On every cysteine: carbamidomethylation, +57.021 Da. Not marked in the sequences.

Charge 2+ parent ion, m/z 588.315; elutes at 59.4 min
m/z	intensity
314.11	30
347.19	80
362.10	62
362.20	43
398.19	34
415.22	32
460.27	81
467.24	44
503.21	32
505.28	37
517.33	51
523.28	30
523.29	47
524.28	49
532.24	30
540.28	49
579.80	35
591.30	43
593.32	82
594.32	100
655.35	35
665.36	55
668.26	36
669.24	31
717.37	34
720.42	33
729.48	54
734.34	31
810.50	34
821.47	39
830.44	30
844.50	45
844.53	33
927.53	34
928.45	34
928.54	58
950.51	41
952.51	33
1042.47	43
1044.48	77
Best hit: PQETLFLEAK, highly likely or QPETLFLEAK, less likely
Modifications: none; Matched intensity: 20%; Bonds covered: 5 of 9; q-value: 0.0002; Observed mass: 1174.615 Da; Specificity: one end was not made by the enzyme; Residues whose order the peaks leave open: P1-Q2, L5-F6, E8-K10
Identified fragments (first sequence): y3 = 347.19, y4 = 460.27, y8-NH3++ = 467.24, prec-NH3++ = 579.80, y6 = 720.42, y7 = 821.47, y8 = 950.51

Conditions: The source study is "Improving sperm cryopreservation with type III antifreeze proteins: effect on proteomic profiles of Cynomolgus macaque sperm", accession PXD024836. Experimental condition: organism: Macaca fascicularis; material: sperm. Proteins were cut into peptides with trypsin. Analysis was carried out on timsTOF Pro.